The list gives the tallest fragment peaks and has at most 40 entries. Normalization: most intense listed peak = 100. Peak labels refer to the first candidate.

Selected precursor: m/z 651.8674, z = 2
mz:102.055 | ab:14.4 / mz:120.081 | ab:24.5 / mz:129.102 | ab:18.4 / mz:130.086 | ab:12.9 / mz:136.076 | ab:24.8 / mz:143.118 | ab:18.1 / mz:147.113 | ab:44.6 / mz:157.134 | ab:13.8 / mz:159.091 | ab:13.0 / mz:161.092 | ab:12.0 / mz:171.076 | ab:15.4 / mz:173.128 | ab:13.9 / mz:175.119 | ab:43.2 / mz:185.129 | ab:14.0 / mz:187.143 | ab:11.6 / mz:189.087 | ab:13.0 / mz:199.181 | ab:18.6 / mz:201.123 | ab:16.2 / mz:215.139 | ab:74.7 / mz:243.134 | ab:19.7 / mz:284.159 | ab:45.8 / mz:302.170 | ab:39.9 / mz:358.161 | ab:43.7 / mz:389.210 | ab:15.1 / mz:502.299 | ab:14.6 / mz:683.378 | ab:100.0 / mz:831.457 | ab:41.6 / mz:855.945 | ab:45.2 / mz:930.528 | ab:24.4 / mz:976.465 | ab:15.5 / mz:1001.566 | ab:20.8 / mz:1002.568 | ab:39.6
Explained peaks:
- y(1), 147.11
- y(3), 389.21
- y(4), 502.30
- y(7), 831.46
- y(8), 930.53
- y(9), 1001.57
- b(2), 189.09
- b(3), 302.17
- y(1)-18, 129.10
- y(1)-17, 130.09
- b(2)-18, 171.08
- b(3)-18, 284.16
- a(2), 161.09
ID: TSIAVDTIINQK, 99%
Elemental formula: C56H99N15O20
Theoretical neutral mass: 1301.7191 Da
Precursor mass error: +0.9 ppm
Share of listed intensity explained: 36%
Backbone bonds with an ion: 7 of 11
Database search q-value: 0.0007
From protein: ATP synthase subunit alpha, chloroplastic (atpA, A0T0P4)
Protein positions: 177-188

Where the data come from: Log-phase biomass pooled from duplicate cultures; SDS/HEPES lysis, DTT/iodoacetamide, magnetic bead (SP3-like) cleanup, overnight trypsin digestion; reverse-phase LC-MS/MS on a Q Exactive, technical triplicate injections, spectral counting. The sample: organism: Thalassiosira pseudonana; strain: CCMP1335; material: whole cells; treatment: zinc added (no cobalt); time: log phase; medium: EDTA-buffered trace metal seawater medium. Protein digestion was performed with trypsin. The measurements were made on Q Exactive.